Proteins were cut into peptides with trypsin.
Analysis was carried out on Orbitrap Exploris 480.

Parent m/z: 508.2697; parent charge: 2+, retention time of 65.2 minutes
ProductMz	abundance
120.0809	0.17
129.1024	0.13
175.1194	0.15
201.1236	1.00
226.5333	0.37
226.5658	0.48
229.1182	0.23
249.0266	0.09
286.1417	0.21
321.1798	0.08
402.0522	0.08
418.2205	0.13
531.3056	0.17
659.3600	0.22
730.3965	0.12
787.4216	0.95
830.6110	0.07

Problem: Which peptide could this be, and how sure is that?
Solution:
* DLGAQLGWR (99%)

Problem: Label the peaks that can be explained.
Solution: 175.1194 y(1) +R | 418.2205 y(3) +GW | 531.3056 y(4) +L | 659.3600 y(5) +Q | 730.3965 y(6) +A | 787.4216 y(7) +G | 229.1182 b(2) +DL | 286.1417 b(3) +G | 201.1236 a(2)

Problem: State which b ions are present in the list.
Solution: b2 and b3.

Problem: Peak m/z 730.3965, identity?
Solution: m/z 730.3965 is labelled y(6), which refers to the last 6 residues (AQLGWR), charge 1+.

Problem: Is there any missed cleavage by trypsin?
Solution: It has none.